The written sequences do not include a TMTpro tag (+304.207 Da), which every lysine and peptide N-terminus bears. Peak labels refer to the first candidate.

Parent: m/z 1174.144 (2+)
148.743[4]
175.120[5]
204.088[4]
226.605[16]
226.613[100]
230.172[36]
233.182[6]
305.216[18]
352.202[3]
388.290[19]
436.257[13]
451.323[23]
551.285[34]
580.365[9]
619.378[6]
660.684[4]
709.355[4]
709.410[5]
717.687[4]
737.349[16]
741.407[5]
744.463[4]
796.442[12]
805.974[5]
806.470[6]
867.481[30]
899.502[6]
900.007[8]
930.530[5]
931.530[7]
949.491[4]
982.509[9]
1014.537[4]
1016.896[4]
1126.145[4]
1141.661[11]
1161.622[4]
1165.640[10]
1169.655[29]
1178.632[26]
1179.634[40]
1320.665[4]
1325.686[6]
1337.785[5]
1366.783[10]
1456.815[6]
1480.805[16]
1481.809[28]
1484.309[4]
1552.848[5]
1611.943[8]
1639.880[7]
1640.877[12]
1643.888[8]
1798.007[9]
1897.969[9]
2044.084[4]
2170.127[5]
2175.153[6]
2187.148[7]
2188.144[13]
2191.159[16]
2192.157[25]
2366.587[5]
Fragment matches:
cleaved tag 305.22
b1 436.26
y1 451.32
b2 551.29
y2 580.37
internal GEK 619.38
a4 709.36
y3 709.41
b4 737.35
internal KPVD 744.46
y4 796.44
y9(2+) 805.97
y9(2+)+i 806.47
y5 867.48
y6 982.51
a5 1141.66
b5 1169.66
y8 1178.63
b8 1480.81
b8+i 1481.81
Rank 1: MDGEKPVDASEEK
Assignment confidence: very strong
Mods: only the fixed ones
Calculated mass: 2346.2559 Da
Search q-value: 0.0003
Species: Mus musculus
Measured neutral mass: 2346.273 Da

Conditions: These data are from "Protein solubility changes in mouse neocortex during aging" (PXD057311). Sample source (organism): Mus musculus. Sample conditions: run type: fraction series; material: neocortex; fraction: basic pH fraction 54. Cleavage enzyme: trypsin. Peptides were fragmented with HCD and the spectra were recorded on Orbitrap Exploris 480.